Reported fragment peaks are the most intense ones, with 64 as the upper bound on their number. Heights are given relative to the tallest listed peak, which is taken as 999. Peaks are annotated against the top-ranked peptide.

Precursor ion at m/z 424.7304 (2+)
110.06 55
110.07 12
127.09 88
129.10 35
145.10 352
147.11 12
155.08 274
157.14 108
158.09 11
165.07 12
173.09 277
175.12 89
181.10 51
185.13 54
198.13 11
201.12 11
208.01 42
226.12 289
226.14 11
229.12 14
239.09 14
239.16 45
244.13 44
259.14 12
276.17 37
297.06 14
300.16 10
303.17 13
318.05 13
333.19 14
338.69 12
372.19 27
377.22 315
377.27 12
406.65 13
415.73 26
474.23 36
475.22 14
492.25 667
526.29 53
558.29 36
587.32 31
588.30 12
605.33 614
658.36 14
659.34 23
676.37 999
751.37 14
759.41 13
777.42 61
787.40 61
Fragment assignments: {"175.12": "y1+ +R", "276.17": "y2+ +T", "377.22": "y3+ +T", "492.25": "y4+ +D", "605.33": "y5+ +L", "303.17": "y5++", "676.37": "y6+ +A", "338.69": "y6++", "777.42": "y7+ +T", "173.09": "b2+ +AT", "244.13": "b3+ +A", "158.09": "y1-NH3+", "259.14": "y2-NH3+", "474.23": "y4-H2O+", "475.22": "y4-NH3+", "587.32": "y5-H2O+", "588.30": "y5-NH3+", "658.36": "y6-H2O+", "659.34": "y6-NH3+", "759.41": "y7-H2O+", "155.08": "b2-H2O+", "226.12": "b3-H2O+", "145.10": "a2+", "415.73": "precursor-H2O++", "157.14": "AL-CO internal", "185.13": "AL internal", "201.12": "LD-CO internal", "229.12": "LD internal", "300.16": "ALD internal"}
Potential peptides: {"ATALDTTR": "secure"}
Formula: C34H61N11O14
Precursor error: +7.4 ppm
Source protein: HAUS augmin-like complex subunit 8 (HAUS8, Q9BT25)
Location: 237-244
Species: Homo sapiens
Measured neutral mass: 847.446 Da

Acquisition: The sample originates from Homo sapiens. The method of fragmentation was HCD.